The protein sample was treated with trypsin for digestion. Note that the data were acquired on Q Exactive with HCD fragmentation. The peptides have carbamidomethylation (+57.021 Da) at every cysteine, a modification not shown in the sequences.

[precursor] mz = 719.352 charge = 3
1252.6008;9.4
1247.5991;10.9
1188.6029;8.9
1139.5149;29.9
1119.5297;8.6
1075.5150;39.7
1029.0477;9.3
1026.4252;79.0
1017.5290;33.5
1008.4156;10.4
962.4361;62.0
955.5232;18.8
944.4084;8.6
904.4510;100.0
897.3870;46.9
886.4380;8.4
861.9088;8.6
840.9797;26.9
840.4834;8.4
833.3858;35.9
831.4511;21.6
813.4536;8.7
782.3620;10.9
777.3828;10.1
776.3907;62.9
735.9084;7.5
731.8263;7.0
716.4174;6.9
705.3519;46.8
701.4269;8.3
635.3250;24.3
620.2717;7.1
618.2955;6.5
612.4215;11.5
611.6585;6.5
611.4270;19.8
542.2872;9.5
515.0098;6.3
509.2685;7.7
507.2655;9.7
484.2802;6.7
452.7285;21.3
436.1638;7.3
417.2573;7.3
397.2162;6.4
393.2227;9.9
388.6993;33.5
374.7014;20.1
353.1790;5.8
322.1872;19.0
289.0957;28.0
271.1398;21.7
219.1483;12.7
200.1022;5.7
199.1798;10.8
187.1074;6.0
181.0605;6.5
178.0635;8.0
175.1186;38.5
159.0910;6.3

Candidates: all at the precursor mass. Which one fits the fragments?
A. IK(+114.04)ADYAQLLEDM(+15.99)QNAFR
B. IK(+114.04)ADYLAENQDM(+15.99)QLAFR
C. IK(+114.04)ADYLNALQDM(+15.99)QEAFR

Answer: A, IK(+114.04)ADYAQLLEDM(+15.99)QNAFR. Matching b and y ions: 19 for A, 6 for B and 6 for C.

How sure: near certain
Marked peaks:
175.1186,y1
200.1022,AQ internal
322.1872,y2
353.1790,b5++
388.6993,b6++
393.2227,y3
452.7285,b7++
507.2655,y4
509.2685,b8++
542.2872,b4
618.2955,y5-NH3
635.3250,y5
705.3519,b5
776.3907,b6
782.3620,y6
833.3858,y7-CH4SO
886.4380,b7-H2O
897.3870,y7
904.4510,b7
962.4361,y8-CH4SO
1008.4156,y8-H2O
1017.5290,b8
1026.4252,y8
1075.5150,y9-CH4SO
1139.5149,y9
1188.6029,y10-CH4SO
1252.6008,y10